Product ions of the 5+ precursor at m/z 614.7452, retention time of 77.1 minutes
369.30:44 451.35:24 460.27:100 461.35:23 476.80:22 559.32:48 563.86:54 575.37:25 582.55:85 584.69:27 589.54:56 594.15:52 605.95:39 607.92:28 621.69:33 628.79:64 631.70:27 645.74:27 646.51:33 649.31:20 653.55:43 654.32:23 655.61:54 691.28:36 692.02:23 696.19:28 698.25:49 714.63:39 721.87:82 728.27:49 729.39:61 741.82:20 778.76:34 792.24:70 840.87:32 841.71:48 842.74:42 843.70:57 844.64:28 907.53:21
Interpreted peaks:
m/z 460.27: y4
m/z 559.32: y5 +V
m/z 696.19: y6 +H
m/z 907.53: y8 +PN
m/z 589.54: y11^2 +AQA
m/z 645.74: y12^2 +L
m/z 714.63: y13^2 +H
m/z 476.80: y13^3
m/z 563.86: y15^3 +TC[Carbamidomethyl]
m/z 369.30: b1^2 +[TMTpro]-K[TMTpro]
m/z 582.55: b5^2
m/z 741.82: b8^2 +FAT
m/z 631.70: b11^3 +C[Carbamidomethyl]HL
m/z 698.25: b13^3 +AQ
m/z 461.35: y4 iso1
Interpretation: [TMTpro]-K[TMTpro]PVTEFATC[Carbamidomethyl]HLAQAPNHVVVSR (99%)
PTMs: a TMTpro tag on the N-terminus, a TMTpro tag on K1 and carbamidomethylation on C9
Molecular formula: C124[13C]14H223N35[15N]4O37S
Precursor error: +1.9 ppm
Explained intensity: 39%
Bond coverage: 12 of 21
Stretches of unproven order: P2-E5, F6-A7, A12-Q13, P15-N16, V19-R22

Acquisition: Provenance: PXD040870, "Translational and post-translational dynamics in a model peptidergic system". Taxon: Rattus norvegicus. Sample conditions: strain: Sprague Dawley; material: supraoptic nucleus (neuronal cell bodies); group: treatments mixed within TMT plex: control and 48 h water deprivation; fraction: 12. Cleaved with trypsin. MS/MS on Orbitrap Fusion Lumos, fragmentation by CID. Expect fragment mass errors of up to 0.5 m/z.